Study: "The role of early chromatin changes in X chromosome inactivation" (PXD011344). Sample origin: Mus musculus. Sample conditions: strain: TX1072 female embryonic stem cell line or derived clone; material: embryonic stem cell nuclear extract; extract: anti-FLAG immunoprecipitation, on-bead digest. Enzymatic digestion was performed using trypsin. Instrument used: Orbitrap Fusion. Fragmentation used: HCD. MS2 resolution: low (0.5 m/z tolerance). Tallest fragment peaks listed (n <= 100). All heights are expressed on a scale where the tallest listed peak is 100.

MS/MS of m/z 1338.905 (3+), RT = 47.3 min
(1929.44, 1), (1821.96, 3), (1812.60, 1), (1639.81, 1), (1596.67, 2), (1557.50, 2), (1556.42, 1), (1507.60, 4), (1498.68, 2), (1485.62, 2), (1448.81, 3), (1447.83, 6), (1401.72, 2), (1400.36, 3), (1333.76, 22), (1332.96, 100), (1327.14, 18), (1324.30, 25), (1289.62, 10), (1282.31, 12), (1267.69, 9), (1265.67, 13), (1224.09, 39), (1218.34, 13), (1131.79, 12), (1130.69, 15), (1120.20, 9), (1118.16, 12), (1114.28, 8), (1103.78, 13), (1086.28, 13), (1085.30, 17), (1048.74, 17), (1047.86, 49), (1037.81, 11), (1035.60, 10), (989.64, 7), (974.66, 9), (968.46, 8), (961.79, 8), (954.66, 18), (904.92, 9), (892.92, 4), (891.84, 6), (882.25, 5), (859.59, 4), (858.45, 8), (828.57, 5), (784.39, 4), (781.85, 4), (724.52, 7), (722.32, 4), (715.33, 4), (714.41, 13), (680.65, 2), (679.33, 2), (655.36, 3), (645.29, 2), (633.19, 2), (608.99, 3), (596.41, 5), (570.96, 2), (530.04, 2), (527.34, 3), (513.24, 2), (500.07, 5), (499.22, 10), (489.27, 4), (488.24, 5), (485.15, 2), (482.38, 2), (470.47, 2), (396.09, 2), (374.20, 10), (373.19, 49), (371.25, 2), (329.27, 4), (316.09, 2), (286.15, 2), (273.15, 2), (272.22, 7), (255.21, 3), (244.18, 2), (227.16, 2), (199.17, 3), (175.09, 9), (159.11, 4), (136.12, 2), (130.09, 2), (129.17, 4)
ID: GLTCQVFEQDTPGDERTGPEDVDDPQHCSGSPEDTPR (confidence 90%)
Modifications: none | Theoretical neutral mass: 4013.6916 Da | Residues the ladder does not order: G1-L2, T3-D10, T11-R16, T17-S29, G30-S31, P32-E33, T35-P36
Annotated peaks: y1 = 175.09, y3 = 373.19, y3+i = 374.20, b5-H2O = 485.15, y4 = 488.24, y6 = 714.41, y6+i = 715.33, y7-NH3 = 784.39, y8 = 858.45, y8+i = 859.59, b9-NH3 = 989.64, y21²⁺ = 1120.20, y35³⁺ = 1282.31, prec-H2O³⁺ = 1332.96, y27²⁺ = 1447.83, y14-H2O = 1507.60, b34²⁺ = 1821.96